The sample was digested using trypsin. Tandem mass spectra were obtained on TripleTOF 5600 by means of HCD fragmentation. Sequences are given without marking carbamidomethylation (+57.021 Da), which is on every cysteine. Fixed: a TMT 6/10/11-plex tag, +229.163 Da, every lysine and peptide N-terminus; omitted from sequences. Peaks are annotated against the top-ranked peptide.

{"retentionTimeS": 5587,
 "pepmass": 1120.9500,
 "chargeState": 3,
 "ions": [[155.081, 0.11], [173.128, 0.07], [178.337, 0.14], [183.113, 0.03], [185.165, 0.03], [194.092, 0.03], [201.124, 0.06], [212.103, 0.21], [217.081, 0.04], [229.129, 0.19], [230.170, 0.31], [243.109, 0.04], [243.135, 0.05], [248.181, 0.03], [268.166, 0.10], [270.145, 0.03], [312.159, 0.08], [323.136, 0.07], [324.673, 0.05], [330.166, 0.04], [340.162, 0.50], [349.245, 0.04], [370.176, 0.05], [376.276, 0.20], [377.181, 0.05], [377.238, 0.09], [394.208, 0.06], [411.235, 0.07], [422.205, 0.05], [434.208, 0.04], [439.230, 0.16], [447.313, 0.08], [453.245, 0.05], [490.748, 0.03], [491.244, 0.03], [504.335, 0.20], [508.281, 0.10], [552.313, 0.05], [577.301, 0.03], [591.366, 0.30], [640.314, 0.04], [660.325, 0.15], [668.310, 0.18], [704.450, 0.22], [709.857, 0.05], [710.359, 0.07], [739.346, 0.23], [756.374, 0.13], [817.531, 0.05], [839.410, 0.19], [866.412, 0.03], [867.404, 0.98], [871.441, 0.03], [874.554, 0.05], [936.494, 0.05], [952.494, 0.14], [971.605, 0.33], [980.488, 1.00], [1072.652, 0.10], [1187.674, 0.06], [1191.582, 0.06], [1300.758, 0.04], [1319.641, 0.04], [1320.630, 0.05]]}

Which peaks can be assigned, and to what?
y1+ +K (376.28), y2+ +A (447.31), y3+ +G (504.34), y4+ +S (591.37), y5+ +L (704.45), y6+ +I (817.53), y7+ +G (874.55), y8+ +P (971.61), y9+ +T (1072.65), y10+ +D (1187.67), y11+ +I (1300.76), b1+ +F (377.24), b2+ +M (508.28), b3+ +C (668.31), b4+ +A (739.35), b5+ +Q (867.40), b6+ +L (980.49), b8+ +PN (1191.58), b9+ +Q (1319.64), a1+ (349.25), a3+ (640.31), a5+ (839.41), a6+ (952.49), internal PG (155.08), internal SI-CO (173.13), internal SI-H2O (183.11), internal SI (201.12), internal PN (212.10), internal ES (217.08), internal NQ (243.11), internal LE (243.14), internal PGI (268.17), internal LES (330.17), internal PNQ (340.16), internal PNQV (439.23), internal QLPN (453.25), internal PNQVL (552.31), intact tag (230.17)

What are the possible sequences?
- FMCAQLPNQVLESISIIDTPGILSGAK (99%)

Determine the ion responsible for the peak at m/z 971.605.
At m/z 971.605 the ion is y8+, which denotes the last 8 residues (PGILSGAK), charge 1+.

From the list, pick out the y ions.
y1, y2, y3, y4, y5, y6, y7, y8, y9, y10 and y11.